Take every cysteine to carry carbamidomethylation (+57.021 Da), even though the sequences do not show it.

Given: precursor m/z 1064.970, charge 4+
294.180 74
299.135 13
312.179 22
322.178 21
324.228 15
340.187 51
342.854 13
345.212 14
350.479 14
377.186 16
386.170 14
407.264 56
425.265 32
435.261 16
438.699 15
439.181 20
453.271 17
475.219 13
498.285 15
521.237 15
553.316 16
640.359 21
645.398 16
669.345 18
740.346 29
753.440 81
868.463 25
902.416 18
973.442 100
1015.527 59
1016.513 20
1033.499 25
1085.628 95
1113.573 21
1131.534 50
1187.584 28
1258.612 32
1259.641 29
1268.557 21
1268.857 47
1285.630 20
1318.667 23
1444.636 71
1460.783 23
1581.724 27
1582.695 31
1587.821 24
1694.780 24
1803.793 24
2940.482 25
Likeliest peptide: EPLLPPEDDTRDNVYYYDEEGGGEEDQDFDLSQLHR isolated at M+1
Conf.: fairly confident, 90%
Alternative assignments: none in contention
Mods: none; Elemental formula: C183H263N47O71; Intensity explained: 30%; Bond coverage: 10 of 35; From protein: Cadherin-1 (CDH1, P12830); Position in protein: 739-774; Organism: Homo sapiens; Order not fixed by the main ion series: E1-L3, P5-D26, Q27-D28, H35-R36
Matched peaks:
- y2, 312.179
- b3-H2O, 322.178
- PLL internal, 324.228
- b3, 340.187
- y3, 425.265
- b4-H2O, 435.261
- PPED internal, 439.181
- b4, 453.271
- y4, 553.316
- y5, 640.359
- y6, 753.440
- y7, 868.463
- y8, 1015.527
- y10, 1258.612
- y32^3+, 1268.557

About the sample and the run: Taxonomy: Homo sapiens. Proteolysis was carried out with trypsin. These are HCD spectra.